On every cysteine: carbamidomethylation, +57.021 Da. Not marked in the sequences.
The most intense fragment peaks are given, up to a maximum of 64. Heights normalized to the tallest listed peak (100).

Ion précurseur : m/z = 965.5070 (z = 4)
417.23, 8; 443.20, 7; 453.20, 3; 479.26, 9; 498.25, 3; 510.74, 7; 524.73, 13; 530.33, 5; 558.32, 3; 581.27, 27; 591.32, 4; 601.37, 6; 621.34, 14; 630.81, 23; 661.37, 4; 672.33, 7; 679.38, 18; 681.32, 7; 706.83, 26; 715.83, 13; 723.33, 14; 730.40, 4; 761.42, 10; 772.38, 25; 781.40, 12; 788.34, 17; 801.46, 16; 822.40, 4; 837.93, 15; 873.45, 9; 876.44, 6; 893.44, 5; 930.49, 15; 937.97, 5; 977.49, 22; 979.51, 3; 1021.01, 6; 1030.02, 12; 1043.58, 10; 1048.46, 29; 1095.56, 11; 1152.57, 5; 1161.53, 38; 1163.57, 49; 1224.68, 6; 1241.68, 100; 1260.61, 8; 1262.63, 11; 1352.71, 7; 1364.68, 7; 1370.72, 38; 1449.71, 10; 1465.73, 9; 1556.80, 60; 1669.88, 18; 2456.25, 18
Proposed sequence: RPASNM[Oxidation]DPYIVTSLLAETTLLWEPTLEAEALAAQK (prob. 99%)
Modified residues: oxidation on M6
Precursor error: +5.9 ppm
Intensity explained: 65%
Cleavages seen: 19 of 34
Observed mass: 3857.999 Da
Order taken from the database: R1-D7, T12-L14, T18-L20, P24-T25, L31-K35
Ions assigned: 443.20 b8++ | 524.73 b9++ | 530.33 y5 | 581.27 b10++ | 601.37 y6 | 621.34 y12++ | 630.81 b11++ | 672.33 b12-H2O++ | 730.40 y7 | 772.38 b14-H2O++ | 781.40 b14++ | 788.34 b7 | 801.46 y8 | 837.93 b15++ | 873.45 b16++ | 930.49 y9 | 937.97 b17++ | 1030.02 b19-H2O++ | 1043.58 y10 | 1048.46 b9 | 1095.56 b20++ | 1161.53 b10 | 1241.68 y12 | 1260.61 b11 | 1352.71 y13-H2O | 1370.72 y13 | 1556.80 y14 | 1669.88 y15

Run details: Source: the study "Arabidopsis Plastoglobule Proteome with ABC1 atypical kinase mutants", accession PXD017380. The sample derives from Arabidopsis thaliana. The sample: strain: Col-0; time: 2.5 weeks growth; medium: soil, 16 hour photoperiod. Cleavage enzyme: trypsin. Source instrument: Q Exactive.